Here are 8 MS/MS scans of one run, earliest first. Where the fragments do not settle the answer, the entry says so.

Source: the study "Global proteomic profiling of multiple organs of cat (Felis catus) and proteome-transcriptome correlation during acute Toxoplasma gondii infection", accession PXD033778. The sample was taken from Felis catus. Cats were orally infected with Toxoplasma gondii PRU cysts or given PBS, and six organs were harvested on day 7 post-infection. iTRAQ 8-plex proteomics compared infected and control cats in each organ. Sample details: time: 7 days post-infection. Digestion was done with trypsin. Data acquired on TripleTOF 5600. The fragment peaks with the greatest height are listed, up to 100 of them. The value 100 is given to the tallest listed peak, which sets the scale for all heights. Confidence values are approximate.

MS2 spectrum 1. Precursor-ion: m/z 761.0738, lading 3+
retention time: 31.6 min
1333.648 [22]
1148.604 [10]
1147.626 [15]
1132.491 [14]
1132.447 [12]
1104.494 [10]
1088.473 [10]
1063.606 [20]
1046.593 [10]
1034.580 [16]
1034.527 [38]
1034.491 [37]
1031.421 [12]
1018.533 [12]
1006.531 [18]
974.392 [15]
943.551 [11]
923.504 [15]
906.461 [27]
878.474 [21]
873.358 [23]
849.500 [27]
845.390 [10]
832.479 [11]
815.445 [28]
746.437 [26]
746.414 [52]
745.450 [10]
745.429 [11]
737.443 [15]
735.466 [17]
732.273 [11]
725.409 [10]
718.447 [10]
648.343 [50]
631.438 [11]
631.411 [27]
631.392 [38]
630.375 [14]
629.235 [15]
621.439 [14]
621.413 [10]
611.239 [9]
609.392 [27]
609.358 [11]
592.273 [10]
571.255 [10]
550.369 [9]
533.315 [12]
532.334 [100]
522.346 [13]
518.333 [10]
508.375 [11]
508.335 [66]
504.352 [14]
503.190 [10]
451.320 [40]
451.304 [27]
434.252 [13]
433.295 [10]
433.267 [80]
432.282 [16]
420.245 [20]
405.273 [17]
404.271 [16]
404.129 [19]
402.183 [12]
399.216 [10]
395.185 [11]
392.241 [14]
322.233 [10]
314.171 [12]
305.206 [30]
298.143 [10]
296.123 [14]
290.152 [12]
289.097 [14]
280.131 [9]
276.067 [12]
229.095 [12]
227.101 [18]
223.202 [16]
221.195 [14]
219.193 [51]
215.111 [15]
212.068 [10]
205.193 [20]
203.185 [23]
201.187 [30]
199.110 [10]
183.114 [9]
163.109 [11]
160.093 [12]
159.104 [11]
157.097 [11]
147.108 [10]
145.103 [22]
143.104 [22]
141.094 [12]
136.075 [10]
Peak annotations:
mz,ion
314.171,internal VVD
402.183,internal C[+57.0215]QL
405.273,a1
433.267,b1
451.320,y1
503.190,internal VDC[+57.0215]Q
504.352,a2
508.335,y2
532.334,b2
621.413,y3
631.411,b3
718.447,y4-17
735.466,y4
746.437,b4
832.479,y5-17
849.500,y5
878.474,a5
906.461,b5
1006.531,a6
1034.527,b6
1046.593,y7-17
1063.606,y7
1147.626,b7
1333.648,b9
Candidates:
1. [+304.2054]-QVVDC[+57.0215]QLADVNNIGK[+304.2054] [90%]
Monoisotopic mass: 2280.2357 Da
Matched intensity: 35%
Organism: Felis catus
Stretches of unproven order: none

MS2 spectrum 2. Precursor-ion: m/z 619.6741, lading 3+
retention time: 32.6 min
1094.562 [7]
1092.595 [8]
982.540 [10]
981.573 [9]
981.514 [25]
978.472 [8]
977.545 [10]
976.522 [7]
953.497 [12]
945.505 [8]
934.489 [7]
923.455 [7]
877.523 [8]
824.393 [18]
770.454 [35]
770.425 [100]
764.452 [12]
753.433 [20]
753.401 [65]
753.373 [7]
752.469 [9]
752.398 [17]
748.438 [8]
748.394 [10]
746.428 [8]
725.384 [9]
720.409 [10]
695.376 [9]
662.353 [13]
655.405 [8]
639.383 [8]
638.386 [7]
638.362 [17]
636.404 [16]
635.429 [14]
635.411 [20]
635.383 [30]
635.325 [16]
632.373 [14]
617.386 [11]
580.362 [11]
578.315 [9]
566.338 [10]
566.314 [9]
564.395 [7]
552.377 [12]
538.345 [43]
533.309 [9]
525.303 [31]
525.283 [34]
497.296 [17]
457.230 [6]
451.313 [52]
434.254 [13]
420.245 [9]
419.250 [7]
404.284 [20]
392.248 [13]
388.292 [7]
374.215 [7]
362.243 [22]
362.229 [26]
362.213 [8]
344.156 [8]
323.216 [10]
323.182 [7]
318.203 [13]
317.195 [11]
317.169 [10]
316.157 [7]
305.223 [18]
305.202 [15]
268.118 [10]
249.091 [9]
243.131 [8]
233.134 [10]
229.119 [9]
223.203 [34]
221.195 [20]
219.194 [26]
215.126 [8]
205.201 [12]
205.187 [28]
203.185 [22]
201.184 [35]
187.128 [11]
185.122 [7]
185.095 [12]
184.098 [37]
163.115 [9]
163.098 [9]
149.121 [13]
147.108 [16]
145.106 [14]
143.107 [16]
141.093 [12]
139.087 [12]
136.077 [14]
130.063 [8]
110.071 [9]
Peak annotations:
mz,ion
404.284,b1
451.313,y1
525.283,y7-18^2+
564.395,y2
635.429,y3
976.522,b7
Candidates:
1. [+304.2054]-VLGESGEMDALK[+304.2054] [45%]

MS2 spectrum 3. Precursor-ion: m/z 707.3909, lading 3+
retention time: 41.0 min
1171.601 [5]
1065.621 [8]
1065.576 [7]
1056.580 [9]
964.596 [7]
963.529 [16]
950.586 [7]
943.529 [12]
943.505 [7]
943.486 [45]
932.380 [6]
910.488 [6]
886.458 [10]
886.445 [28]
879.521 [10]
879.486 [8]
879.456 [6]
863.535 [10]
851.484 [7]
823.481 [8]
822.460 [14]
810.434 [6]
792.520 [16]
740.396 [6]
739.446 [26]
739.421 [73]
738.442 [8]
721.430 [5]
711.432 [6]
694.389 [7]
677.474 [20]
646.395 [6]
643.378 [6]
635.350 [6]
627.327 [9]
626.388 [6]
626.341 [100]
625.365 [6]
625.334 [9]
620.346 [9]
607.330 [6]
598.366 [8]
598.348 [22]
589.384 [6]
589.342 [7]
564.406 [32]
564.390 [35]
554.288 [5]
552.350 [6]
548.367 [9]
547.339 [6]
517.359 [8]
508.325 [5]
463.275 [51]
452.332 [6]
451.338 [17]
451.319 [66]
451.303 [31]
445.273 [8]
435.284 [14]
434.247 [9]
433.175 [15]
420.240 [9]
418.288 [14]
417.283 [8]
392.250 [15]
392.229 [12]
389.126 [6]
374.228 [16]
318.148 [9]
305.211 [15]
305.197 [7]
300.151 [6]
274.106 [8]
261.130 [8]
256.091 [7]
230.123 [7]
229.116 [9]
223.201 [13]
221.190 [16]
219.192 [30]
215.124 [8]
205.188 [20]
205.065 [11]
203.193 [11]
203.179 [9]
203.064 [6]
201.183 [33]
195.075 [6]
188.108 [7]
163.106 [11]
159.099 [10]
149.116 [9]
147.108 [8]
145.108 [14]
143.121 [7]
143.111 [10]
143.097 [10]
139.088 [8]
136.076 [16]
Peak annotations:
mz,ion
136.076,Y immonium
256.091,internal SAD-18
274.106,internal SAD
305.211,tag ion
318.148,internal LM[+15.9949]G
392.250,b1
435.284,a2
445.273,b2-18
451.319,y1
463.275,b2
564.406,y2
598.348,a3
626.341,b3
677.474,y3
711.432,a4
721.430,b4-18
739.421,b4
792.520,y4
863.535,y5
879.486,b6-64
886.458,b5
943.486,b6
950.586,y6
1056.580,b7
Candidates:
1. [+304.2054]-SAYLM[+15.9949]GLNSADLLK[+304.2054] [99%]
Monoisotopic mass: 2119.1809 Da
Matched intensity: 42%
Stretches of unproven order: none

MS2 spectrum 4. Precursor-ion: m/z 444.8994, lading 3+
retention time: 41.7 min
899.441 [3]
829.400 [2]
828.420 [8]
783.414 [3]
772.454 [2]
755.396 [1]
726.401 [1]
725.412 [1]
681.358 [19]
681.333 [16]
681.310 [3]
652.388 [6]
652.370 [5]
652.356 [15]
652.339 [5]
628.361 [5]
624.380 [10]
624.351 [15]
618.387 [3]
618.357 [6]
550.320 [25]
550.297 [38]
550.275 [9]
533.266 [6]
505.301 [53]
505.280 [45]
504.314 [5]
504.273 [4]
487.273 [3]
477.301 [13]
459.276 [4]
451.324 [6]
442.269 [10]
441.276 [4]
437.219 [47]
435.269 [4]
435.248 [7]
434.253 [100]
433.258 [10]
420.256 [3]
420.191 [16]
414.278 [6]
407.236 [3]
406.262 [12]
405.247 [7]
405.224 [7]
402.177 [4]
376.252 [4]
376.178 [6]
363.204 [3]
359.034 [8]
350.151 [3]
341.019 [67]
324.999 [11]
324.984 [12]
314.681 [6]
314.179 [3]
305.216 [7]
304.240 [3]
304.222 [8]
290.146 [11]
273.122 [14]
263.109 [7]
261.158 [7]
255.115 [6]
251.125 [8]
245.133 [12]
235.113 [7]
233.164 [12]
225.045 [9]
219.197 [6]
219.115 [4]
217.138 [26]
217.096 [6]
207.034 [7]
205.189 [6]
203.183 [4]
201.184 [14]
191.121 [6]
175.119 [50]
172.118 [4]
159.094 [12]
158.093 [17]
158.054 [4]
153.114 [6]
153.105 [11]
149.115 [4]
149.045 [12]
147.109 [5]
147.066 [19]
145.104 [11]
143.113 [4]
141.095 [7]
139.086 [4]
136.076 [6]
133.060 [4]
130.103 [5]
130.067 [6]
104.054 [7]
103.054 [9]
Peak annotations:
mz,ion
104.054,M immonium
158.093,y1-17
175.119,y1
219.115,y3^2+
273.122,y2-17
290.146,y2
350.151,internal AFM
406.262,a1
420.191,y3-17
434.253,b1
437.219,y3
477.301,a2
487.273,b2-18
505.301,b2
533.266,y4-17
550.297,y4
652.356,b3
681.333,y5
783.414,b4
828.420,y6
899.441,y7
Candidates:
1. [+304.2054]-EAFMLFDR [99%]
Monoisotopic mass: 1331.6851 Da
Matched intensity: 40%
Organism: Felis catus
Stretches of unproven order: none

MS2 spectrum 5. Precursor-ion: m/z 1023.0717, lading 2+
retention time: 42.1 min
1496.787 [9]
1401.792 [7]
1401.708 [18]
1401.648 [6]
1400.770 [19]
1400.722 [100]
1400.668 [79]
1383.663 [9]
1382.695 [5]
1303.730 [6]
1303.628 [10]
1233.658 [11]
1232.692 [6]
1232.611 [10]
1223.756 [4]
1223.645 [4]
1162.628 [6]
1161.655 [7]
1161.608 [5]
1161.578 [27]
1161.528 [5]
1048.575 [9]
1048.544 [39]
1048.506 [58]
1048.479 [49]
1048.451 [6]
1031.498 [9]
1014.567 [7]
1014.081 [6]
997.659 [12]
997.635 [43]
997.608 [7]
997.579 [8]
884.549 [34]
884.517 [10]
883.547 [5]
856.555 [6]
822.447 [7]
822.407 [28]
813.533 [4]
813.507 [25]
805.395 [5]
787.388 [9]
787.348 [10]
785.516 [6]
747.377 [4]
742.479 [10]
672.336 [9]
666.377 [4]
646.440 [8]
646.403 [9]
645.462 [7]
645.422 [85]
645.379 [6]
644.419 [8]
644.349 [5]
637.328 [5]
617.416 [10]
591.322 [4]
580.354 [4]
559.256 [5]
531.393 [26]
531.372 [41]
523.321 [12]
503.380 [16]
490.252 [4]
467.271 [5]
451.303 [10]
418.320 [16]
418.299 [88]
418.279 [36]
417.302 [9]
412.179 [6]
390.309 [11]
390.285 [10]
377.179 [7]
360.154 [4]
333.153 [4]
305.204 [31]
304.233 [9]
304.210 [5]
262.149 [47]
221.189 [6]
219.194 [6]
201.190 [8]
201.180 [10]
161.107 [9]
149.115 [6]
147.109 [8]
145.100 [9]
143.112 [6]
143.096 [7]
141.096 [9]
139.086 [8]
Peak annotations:
mz,ion
262.149,y2
333.153,internal GQF
360.154,y3-17
377.179,y3
390.309,a1
412.179,internal PEGQ
418.299,b1
490.252,y4
503.380,a2
531.372,b2
637.328,y5
645.422,b3
672.336,internal PEGQFI
742.479,b4
747.377,y6-18
785.516,a5
805.395,y7-17
813.507,b5
822.407,y7
856.555,a6
884.549,b6
997.635,b7
1014.081,p-18^2+
1014.567,p-17^2+
1031.498,y9-17
1048.506,y9
1161.578,y10
1232.611,y11
1382.695,y13-18
1383.663,y13-17
1400.722,y13
Candidates:
1. [+304.2054]-ILNPAAIPEGQFIDSR [99%]
Monoisotopic mass: 2044.1260 Da
Matched intensity: 51%
Stretches of unproven order: P8-E9, G10-Q11, S15-R16

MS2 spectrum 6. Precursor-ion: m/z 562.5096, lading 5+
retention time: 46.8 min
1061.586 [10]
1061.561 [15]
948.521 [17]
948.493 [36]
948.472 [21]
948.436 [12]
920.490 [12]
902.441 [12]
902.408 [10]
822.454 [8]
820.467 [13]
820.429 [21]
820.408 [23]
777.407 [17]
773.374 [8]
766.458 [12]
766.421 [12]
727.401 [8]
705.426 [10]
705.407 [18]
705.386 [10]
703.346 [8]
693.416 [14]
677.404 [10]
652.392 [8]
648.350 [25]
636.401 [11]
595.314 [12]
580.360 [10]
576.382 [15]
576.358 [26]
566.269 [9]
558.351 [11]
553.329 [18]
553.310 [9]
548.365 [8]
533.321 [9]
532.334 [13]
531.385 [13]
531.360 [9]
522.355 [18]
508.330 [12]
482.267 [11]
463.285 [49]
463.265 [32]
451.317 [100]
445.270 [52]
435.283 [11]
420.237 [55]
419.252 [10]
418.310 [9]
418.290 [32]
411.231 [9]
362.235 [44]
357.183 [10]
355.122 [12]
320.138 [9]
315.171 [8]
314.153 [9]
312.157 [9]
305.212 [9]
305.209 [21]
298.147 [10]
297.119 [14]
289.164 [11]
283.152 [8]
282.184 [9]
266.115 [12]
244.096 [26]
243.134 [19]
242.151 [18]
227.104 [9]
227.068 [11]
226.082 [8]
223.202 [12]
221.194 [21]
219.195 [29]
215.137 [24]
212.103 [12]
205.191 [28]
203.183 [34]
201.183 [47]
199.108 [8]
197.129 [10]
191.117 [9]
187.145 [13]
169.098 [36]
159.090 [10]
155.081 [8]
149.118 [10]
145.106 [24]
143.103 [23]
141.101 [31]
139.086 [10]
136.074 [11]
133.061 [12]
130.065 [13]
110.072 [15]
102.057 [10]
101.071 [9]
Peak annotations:
mz,ion
101.071,Q immonium
305.212,tag ion
362.235,b1
435.283,a2
445.270,b2-18
451.317,y1
463.285,b2
522.355,y2
548.365,a3
558.351,b3-18
576.358,b3
636.401,y3
693.416,y4
705.407,b4
820.429,b5
948.493,b6
1061.586,b7
Candidates:
1. [+304.2054]-GTLEDQIIQANPALEAFGNAK[+304.2054] [99%]
Monoisotopic mass: 2807.5279 Da
Matched intensity: 26%
Stretches of unproven order: I8-F17

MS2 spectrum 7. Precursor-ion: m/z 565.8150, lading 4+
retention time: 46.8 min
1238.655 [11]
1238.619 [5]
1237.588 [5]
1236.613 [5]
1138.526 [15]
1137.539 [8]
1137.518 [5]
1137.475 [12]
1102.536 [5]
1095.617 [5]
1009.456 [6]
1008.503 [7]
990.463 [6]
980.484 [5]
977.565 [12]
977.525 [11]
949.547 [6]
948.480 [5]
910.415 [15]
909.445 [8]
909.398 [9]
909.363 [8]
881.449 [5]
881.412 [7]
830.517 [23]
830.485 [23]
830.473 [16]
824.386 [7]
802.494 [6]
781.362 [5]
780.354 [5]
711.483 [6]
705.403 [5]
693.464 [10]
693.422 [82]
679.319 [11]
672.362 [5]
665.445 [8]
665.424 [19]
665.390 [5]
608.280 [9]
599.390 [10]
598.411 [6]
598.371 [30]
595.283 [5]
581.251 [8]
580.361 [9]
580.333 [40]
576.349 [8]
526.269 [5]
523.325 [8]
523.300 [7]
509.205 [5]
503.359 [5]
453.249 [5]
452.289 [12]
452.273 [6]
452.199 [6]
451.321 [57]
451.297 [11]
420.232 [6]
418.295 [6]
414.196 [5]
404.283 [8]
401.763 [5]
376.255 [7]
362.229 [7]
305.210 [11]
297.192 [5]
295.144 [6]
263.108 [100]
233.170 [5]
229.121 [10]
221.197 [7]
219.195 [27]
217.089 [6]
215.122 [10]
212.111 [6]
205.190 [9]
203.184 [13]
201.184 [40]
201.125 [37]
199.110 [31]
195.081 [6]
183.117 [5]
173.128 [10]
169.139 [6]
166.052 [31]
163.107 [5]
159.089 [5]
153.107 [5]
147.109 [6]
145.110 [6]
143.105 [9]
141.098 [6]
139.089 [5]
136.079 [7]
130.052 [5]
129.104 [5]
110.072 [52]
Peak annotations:
mz,ion
110.072,H immonium
305.210,tag ion
451.321,y1
452.273,b1
523.325,b2
580.333,b3
693.422,b4
802.494,a5
830.485,b5
977.565,b6
1238.655,b8
Candidates:
1. [+304.2054]-FAGLHFFNPVPM[+15.9949]MK[+304.2054] [55%]
2. [+304.2054]-FAGLHFFNPVPMM[+15.9949]K[+304.2054] [35%]
Organism: Felis catus

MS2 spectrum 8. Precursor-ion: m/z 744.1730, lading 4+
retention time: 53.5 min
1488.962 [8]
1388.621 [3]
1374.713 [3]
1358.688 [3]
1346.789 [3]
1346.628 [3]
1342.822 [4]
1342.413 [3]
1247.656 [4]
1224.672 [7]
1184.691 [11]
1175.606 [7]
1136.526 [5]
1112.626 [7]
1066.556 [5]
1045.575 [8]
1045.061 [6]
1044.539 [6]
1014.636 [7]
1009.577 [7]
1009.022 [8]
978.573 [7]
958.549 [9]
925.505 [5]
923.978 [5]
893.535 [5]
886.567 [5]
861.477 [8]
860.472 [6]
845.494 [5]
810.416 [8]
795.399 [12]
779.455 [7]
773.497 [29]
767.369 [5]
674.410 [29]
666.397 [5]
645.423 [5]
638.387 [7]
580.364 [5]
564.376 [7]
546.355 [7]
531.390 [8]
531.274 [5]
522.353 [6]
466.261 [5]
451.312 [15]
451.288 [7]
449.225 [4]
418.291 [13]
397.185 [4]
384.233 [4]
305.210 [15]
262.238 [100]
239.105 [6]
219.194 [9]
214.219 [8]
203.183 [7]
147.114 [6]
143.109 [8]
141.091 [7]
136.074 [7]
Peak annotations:
mz,ion
305.210,tag ion
418.291,b1
546.355,b2
674.410,b3
773.497,b4
795.399,y7
810.416,y14^2+
886.567,b5
923.978,y17^2+
1009.022,y19^2+
1014.636,b7
1044.539,y20^2+
1136.526,y10
Candidates:
1. [+304.2054]-LQQVLAGLGAVTLIRPEDVSFAESR [90%]
Monoisotopic mass: 2972.6602 Da
Matched intensity: 28%
Organism: Felis catus
Stretches of unproven order: G9-V11, T12-R15, P16-D18, V19-R25